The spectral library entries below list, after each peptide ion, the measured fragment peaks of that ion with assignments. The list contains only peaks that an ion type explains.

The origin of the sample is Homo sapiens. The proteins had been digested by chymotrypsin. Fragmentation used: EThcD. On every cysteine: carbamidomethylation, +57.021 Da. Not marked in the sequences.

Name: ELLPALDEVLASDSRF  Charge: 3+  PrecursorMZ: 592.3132
166.086 14 y1
260.161 32 c2
356.218 11 b3
470.300 17 c4
586.310 17 parent-H2O+++
595.261 11 z5
611.280 29 y5
654.420 35 c6
666.298 15 z6
682.318 31 y6
766.904 14 y14++
769.447 38 c7
779.383 59 z7
795.400 50 y7
805.427 58 b15++
805.929 70 b15++ 13C
813.940 83 c15++
898.490 100 c8
997.558 66 c9
1007.493 35 z9
1110.637 18 c10
1122.519 28 z10
1138.542 13 y10
1139.536 18 y10 13C
1181.682 15 c11
1235.606 15 z11
1268.713 46 c12
1306.643 24 z12
1383.739 63 c13
1470.771 97 c14
1516.780 71 z14
1517.783 85 z14+H
1626.882 13 c15
1627.878 39 y15-H2O
1630.867 24 z15+H
Reliability: 99%

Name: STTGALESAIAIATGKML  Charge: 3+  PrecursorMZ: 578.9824
364.183 40 c4
548.305 28 c6
572.978 27 parent-H2O+++
604.325 24 z6
677.348 61 c7
717.411 26 z7
745.416 83 c16++
764.377 29 c8
810.938 60 c17++
901.531 25 z9
948.499 24 c10
972.567 48 z10
1019.534 22 c11
1059.599 60 z11
1132.624 40 c12
1188.640 41 z12
1203.656 58 c13
1301.727 27 z13
1361.729 84 c15
1362.729 90 c15 13C
1372.764 100 z14
1388.775 21 y14
1430.788 45 z15+H
1445.803 33 y15
1446.818 34 y15 13C
1489.828 31 c16
1490.827 36 c16 13C
1531.835 26 z16+H
1532.841 35 z16+H 13C
Reliability: 99%

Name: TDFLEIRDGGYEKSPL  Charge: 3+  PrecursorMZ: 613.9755
229.155 22 y2
557.307 75 z5
623.305 28 c5
720.370 54 z6
730.881 45 z13++
731.382 50 z13++ 13C
736.389 41 y6
771.384 100 c13++
777.393 18 z7
793.408 17 y7
804.414 25 z14++
834.413 20 z8
850.432 20 y8
861.929 21 z15++
863.427 51 c15++
949.440 70 z9
1007.516 28 c8
1064.538 34 c9
1105.542 39 z10
1121.560 67 y10
1218.626 34 z11
1284.624 94 c11
1413.666 53 c12
1461.759 37 z13+H
1541.761 38 c13
1723.855 18 z15+H
Reliability: 99%

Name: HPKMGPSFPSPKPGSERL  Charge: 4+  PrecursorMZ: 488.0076
380.241 82 c3
485.771 23 y9++
511.282 61 c4
599.822 86 z11++
612.318 43 c17+++
612.653 83 c17+++ 13C
703.376 31 c13++
720.374 79 z14++
731.887 76 c14++
752.388 73 c7
770.429 27 z7
775.402 57 c15++
785.895 100 z15++
839.923 82 c16++
1199.642 28 z11+H
1440.754 30 z14+H
1441.750 33 z14+H 13C
1571.788 23 z15+H
Reliability: 99%